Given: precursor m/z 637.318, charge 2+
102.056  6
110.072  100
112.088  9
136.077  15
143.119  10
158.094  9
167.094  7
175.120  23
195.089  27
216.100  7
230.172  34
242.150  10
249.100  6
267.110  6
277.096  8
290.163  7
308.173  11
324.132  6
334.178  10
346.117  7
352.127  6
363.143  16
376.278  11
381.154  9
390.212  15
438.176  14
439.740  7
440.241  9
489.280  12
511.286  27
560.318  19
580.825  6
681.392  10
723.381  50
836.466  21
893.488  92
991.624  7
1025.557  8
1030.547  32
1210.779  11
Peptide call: NEHGIYAVGTGR, probability 0.99
Modifications: none
Monoisotopic mass: 1272.6211 Da
Intensity explained: 74%
Backbone bonds with an ion: 8 of 11
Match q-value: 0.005
Source protein: Aminotransferase (tyrB1, Q0KCH9)
Protein positions: 365-376
Organism: Cupriavidus necator
Fragment ions:
mz,ion
110.072,imm H
893.488,y9
723.381,y7
1030.547,y10
195.089,int(HG)
175.120,y1
836.466,y8
560.318,y6
363.143,b3-H2O
390.212,y4
136.077,imm Y
438.176,b4
489.280,y5
308.173,int(HGI)
334.178,int(GIY)
112.088,imm R-NH3
158.094,y1-NH3
381.154,b3
167.094,int(HG-CO)
216.100,a2
102.056,imm E
249.100,int(EH-H2O)
267.110,int(EH)
324.132,int(EHG)

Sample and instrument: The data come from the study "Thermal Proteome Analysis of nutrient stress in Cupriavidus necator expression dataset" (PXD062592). Sample species: Cupriavidus necator H16. Recorded for this sample: strain: H16; material: cells. Protease for the digest: trypsin. The instrument used was Q Exactive. Where isotope peaks gave a fragment's charge, it was converted to its singly charged m/z.